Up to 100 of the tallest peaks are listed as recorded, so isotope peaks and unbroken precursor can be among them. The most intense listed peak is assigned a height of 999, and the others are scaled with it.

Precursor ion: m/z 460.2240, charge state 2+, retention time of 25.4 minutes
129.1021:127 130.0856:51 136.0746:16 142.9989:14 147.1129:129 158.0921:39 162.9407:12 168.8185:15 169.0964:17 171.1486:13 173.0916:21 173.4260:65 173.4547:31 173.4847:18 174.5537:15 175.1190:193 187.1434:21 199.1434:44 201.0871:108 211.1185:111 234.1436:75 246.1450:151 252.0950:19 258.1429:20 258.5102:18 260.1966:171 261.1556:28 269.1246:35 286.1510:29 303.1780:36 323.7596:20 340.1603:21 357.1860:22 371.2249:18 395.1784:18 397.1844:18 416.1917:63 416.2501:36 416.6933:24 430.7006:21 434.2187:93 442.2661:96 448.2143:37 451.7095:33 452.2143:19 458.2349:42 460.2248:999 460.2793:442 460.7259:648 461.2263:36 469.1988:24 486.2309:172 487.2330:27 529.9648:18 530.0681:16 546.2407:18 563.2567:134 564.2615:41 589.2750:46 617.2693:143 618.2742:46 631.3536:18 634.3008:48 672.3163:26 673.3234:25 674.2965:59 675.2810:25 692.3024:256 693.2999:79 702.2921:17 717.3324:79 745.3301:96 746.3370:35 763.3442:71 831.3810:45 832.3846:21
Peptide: AREEMQR 99%
Bond coverage: 5 of 6
Measured neutral mass: 918.433 Da
Order taken from the database: A1-R2
Matched peaks: {"460.2248": "precursor++", "460.7259": "precursor++ isotope", "692.3024": "y(5)", "175.1190": "y(1)", "486.2309": "b(4)", "617.2693": "b(5)", "563.2567": "y(4)", "211.1185": "b(2)-NH3", "745.3301": "b(6)", "434.2187": "y(3)", "717.3324": "a(6)", "693.2999": "y(5) isotope", "416.1917": "y(6)-NH3++", "674.2965": "y(5)-H2O", "618.2742": "b(5) isotope", "589.2750": "a(5)", "831.3810": "y(6)-NH3", "458.2349": "a(4)", "564.2615": "y(4) isotope", "158.0921": "y(1)-NH3", "461.2263": "precursor++ 2nd isotope", "303.1780": "y(2)", "746.3370": "b(6) isotope", "451.7095": "precursor-NH3++", "286.1510": "y(2)-NH3", "487.2330": "b(4) isotope", "675.2810": "y(5)-NH3", "416.6933": "y(6)-NH3++ isotope", "357.1860": "b(3)", "340.1603": "b(3)-NH3", "832.3846": "y(6)-NH3 isotope", "452.2143": "precursor-NH3++ isotope"}

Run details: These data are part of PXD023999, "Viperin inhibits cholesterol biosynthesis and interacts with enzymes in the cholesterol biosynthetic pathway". The specimen is from Homo sapiens. Recorded for this sample: strain: HEK293T; material: cells; genotype: 3x-FLAG empty vector; treatment: anti-FLAG pull-down; extract: anti-FLAG immunoprecipitation. The digest was prepared with trypsin. Peptides were fragmented with HCD and the spectra were recorded on Orbitrap Fusion.